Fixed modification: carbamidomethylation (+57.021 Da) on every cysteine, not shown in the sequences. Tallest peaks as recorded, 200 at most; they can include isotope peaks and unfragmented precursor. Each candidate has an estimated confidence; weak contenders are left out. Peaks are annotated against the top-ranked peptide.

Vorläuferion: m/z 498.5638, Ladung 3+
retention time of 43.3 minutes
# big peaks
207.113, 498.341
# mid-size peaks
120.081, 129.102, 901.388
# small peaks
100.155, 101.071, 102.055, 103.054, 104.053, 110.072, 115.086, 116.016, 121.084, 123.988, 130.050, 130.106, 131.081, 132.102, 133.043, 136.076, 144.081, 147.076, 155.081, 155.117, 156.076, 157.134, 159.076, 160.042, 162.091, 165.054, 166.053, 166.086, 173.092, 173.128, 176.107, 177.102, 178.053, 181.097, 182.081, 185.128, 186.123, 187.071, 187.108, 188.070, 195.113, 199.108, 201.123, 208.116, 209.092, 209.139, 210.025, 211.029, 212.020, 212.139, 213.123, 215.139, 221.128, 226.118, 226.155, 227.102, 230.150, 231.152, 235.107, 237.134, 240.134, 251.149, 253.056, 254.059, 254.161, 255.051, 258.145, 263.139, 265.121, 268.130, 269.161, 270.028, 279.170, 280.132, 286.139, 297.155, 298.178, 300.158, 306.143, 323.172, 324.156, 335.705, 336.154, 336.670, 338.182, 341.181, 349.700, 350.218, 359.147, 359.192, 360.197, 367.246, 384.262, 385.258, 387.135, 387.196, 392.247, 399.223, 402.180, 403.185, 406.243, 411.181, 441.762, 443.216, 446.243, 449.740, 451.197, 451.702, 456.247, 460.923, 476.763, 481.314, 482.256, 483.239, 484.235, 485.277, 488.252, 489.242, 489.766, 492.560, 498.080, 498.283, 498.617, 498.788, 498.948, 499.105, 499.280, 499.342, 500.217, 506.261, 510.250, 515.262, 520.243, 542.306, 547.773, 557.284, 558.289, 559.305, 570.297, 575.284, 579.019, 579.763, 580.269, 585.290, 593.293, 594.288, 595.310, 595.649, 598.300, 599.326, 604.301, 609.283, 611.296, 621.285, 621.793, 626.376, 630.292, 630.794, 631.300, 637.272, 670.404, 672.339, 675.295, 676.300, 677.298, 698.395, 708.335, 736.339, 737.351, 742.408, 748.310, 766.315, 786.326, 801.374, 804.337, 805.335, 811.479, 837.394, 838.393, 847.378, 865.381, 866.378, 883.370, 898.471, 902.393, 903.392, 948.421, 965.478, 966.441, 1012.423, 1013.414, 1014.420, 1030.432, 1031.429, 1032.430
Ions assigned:
- y1, 166.053
- y2, 265.121
- y3, 402.180
- y4, 515.262
- y5, 675.295
- y6, 804.337
- y7, 901.388
- y7++, 451.197
- y8, 1030.432
- y9++, 579.763
- y10++, 630.292
- b2, 235.107
- b3, 336.154
- b5, 593.293
- y2-CH4SO, 201.123
- y3-CH4SO, 338.182
- y5-CH4SO, 611.296
- y6-H2O, 786.326
- y7-CH4SO, 837.394
- y8-H2O, 1012.423
- y10-H2O++, 621.285
- b4-H2O, 446.243
- b5-H2O, 575.284
- b6-H2O, 672.339
- b6-H2O++, 336.670
- b7-H2O, 801.374
- a2, 207.113
- precursor-H2O+++, 492.560
- EP-CO internal, 199.108
- EP-H2O internal, 209.092
- HV-CO internal, 209.139
- TK-H2O internal, 212.139
- EP internal, 227.102
- TK internal, 230.150
- HV internal, 237.134
- KE-H2O internal, 240.134
- IH internal, 251.149
- KE internal, 258.145
- TKE-H2O internal, 341.181
- IHV internal, 350.218
- TKE internal, 359.192
- PEC internal, 387.135
- CIH internal, 411.181
- TKEP internal, 456.247
- PECI internal, 500.217
- FTKE internal, 506.261
- CIHV internal, 510.250
- PECIH internal, 637.272
- PECIHV internal, 736.339
- immonium E, 102.055
- immonium M, 104.053
- immonium H, 110.072
- immonium F, 120.081
- immonium C(cam), 133.043
- immonium F isotope, 121.084
- a2 isotope, 208.116
- TK internal isotope, 231.152
- TKE internal isotope, 360.197
- y3 isotope, 403.185
- y7++ isotope, 451.702
- y9++ isotope, 580.269
- y10++ isotope, 630.794
- y10++ 2nd isotope, 631.300
- y5 isotope, 676.300
- y5 2nd isotope, 677.298
- y6 isotope, 805.335
- y7-CH4SO isotope, 838.393
- y7 isotope, 902.393
- y7 2nd isotope, 903.392
- y8 isotope, 1031.429
- y8 2nd isotope, 1032.430
First choice: SFTKEPECIHVM[Oxidation]
Conf.: secure
Competing matches: none close
PTMs: oxidation on M12 | Formula: C64H100N16O21S2 | Theoretical neutral mass: 1492.6690 Da | Precursor error: +0.4 ppm | Protein's organism: Homo sapiens | Peptide ends: one end was not made by the enzyme

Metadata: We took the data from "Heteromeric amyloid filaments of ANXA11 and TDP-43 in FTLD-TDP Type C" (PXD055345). The biological material was derived from Homo sapiens. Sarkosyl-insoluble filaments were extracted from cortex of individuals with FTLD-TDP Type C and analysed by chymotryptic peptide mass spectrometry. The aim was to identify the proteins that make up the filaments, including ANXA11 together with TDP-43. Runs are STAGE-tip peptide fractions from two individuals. Sample details: material: prefrontal cortex, sarkosyl-insoluble filament extract; clinical group: FTLD-TDP type C; extract: sarkosyl-insoluble, chymotrypsin digest; fraction: 2. Protease for the digest: chymotrypsin. The instrument in this experiment was Q Exactive Plus; ions were fragmented by HCD.